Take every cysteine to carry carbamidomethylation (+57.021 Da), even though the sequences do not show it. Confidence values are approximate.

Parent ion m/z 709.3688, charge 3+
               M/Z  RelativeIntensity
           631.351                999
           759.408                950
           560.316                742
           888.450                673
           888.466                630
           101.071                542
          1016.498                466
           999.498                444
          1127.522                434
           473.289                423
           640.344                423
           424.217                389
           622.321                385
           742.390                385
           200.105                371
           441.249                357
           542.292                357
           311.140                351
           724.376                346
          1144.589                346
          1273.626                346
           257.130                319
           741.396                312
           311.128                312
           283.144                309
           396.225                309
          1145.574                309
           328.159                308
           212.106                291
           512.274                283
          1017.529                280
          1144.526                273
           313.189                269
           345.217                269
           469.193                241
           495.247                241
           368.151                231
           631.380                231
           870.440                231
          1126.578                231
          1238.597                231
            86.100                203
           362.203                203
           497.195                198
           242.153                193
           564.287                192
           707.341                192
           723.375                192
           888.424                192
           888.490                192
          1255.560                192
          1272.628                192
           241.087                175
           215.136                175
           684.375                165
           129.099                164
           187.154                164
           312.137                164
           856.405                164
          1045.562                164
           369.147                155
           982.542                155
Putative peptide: QAQLAQTLQQQEQASQGLR
Confidence: confident, 99%
Formula: C87H148N30O32 | Calculated monoisotopic mass: 2125.0876 Da | Mass error: -1.4 ppm | Explained intensity: 58% | Organism: Homo sapiens | Observed mass: 2125.085 Da | Order not shown by the fragments: Q1-A2, Q16-R19
Peak labels: 101.071 (a1), 200.105 (b2), 311.140 (b3-NH3), 313.189 (internal-AQL), 328.159 (b3), 424.217 (b4-NH3), 441.249 (b4), 473.289 (y4), 495.247 (b5-NH3), 512.274 (b5), 560.316 (y5), 622.321 (b6-H2O), 631.351 (y6), 640.344 (b6), 723.375 (b7-H2O), 724.376 (b7-NH3), 741.396 (b7), 742.390 (y7-NH3), 759.408 (y7), 870.440 (y8-H2O), 888.450 (y8), 982.542 (b9), 999.498 (y9-NH3), 1016.498 (y9), 1126.578 (y10-H2O), 1127.522 (y10-NH3), 1144.589 (y10), 1272.628 (y11)

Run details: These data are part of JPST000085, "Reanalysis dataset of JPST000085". Species of origin: Homo sapiens. Sample details: strain: 585A1 induced pluripotent stem cell line; material: cells. The proteins underwent trypsin digestion. Acquisition was done on TripleTOF 5600.